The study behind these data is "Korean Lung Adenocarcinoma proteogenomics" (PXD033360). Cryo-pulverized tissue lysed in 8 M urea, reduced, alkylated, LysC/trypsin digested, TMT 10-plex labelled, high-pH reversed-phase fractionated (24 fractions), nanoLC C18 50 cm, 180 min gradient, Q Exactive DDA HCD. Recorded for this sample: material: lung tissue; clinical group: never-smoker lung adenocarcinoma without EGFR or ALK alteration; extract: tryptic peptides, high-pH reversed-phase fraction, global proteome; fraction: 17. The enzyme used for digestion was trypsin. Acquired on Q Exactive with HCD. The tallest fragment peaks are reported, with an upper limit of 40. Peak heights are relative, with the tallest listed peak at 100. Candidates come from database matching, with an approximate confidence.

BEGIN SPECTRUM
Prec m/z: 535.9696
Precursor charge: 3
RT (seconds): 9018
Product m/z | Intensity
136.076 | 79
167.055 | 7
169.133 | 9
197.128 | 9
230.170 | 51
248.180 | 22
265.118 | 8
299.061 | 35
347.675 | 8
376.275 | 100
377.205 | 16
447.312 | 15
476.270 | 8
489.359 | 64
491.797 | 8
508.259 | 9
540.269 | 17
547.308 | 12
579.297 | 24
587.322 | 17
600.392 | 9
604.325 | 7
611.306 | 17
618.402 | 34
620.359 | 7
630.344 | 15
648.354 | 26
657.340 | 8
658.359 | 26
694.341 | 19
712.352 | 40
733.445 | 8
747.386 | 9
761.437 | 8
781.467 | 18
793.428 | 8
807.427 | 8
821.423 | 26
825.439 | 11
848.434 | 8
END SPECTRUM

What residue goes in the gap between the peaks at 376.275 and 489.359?
For a gap of 113.084, the match is leucine or isoleucine (L/I), with residue mass 113.084.

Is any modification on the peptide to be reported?
Yes. Reportable: a TMT 6/10/11-plex tag on the N-terminus, oxidation on M1 and a TMT 6/10/11-plex tag on K9.

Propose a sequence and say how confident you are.
(+229.16)-M(+15.99)YATIYELK(+229.16) - 0.99

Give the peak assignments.
136.08  imm(Y)
230.17  whole tag
376.28  y1+
377.21  b1+
476.27  b2-CH4SO+
489.36  y2+
540.27  b2+
547.31  b3-CH4SO+
600.39  y3-H2O+
611.31  b3+
618.40  y3+
648.35  b4-CH4SO+
694.34  b4-H2O+
712.35  b4+
761.44  b5-CH4SO+
781.47  y4+
807.43  b5-H2O+
825.44  b5+

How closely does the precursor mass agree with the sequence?
m/z calculated: 535.9703. Resulting error: -1.2 ppm.

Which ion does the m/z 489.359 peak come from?
Peak m/z 489.359 -> y2+: the last 2 residues (LK), charge 1+.